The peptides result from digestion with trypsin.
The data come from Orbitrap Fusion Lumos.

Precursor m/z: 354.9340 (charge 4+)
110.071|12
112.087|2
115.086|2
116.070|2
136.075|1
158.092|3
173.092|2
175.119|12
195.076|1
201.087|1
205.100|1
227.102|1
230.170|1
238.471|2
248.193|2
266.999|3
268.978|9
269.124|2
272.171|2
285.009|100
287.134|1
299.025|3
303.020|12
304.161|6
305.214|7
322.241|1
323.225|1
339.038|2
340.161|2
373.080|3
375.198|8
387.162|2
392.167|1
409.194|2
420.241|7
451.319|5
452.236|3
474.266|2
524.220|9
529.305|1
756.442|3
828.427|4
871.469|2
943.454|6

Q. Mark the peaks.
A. y1 = 175.12 | y2 = 304.16 | y3 = 375.20 | y4 = 474.27 | b1 = 420.24 | b3(3+) = 238.47 | b4 = 828.43 | b5 = 943.45 | y1-NH3 = 158.09 | y2-NH3 = 287.13 | a2 = 529.31 | internal-RDD = 387.16 | internal-HRD = 409.19 | internal-HRDD = 524.22 | H immonium = 110.07 | R-NH3 immonium = 112.09 | cleaved tag = 305.21

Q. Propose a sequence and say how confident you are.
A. [+304.2071]-DHRDDVAER
Probability: 0.99